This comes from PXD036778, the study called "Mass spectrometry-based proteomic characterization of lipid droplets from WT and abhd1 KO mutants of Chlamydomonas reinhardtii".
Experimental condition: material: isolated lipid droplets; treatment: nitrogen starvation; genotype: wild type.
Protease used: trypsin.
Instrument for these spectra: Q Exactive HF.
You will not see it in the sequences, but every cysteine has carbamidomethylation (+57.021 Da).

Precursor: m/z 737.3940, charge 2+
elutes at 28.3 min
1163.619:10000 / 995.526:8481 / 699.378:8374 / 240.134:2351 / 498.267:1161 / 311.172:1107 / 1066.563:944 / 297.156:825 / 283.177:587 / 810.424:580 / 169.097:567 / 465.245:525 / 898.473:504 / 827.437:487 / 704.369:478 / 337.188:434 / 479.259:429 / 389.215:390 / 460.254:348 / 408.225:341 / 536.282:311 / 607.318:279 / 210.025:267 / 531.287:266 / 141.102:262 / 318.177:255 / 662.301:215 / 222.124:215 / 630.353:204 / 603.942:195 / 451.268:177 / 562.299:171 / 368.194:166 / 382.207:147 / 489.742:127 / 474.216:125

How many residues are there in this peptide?
The peptide is 18 residues long.

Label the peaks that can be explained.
{"y14": 1163.619, "y12": 995.526, "y9": 699.378, "b3": 240.134, "y12(2+)": 498.267, "b4": 311.172, "y13": 1066.563, "internal PAQ": 297.156, "a4": 283.177, "b2": 169.097, "internal PAPAQ": 465.245, "y11": 898.473, "y10": 827.437, "internal PAAP": 337.188, "b6": 479.259, "y5": 389.215, "y6": 460.254, "b5": 408.225, "internal PAQPAA": 536.282, "y7": 531.287, "a2": 141.102, "y4": 318.177, "b3-18": 222.124, "a6": 451.268, "internal PAPAQP": 562.299, "internal APAQ": 368.194, "internal PAAAA": 382.207}

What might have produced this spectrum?
#1 APAAPAPAQPAAAAGGGK 0.99

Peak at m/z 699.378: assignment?
Peak at m/z 699.378, assigned y9: the last 9 residues (PAAAAGGGK), charge 1+.

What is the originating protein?
ACB domain-containing protein (CHLRE_02g074650v5, A0A2K3E021), residues 521 to 538.

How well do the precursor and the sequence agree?
Theoretical m/z = 737.3941, thus error = -0.1 ppm.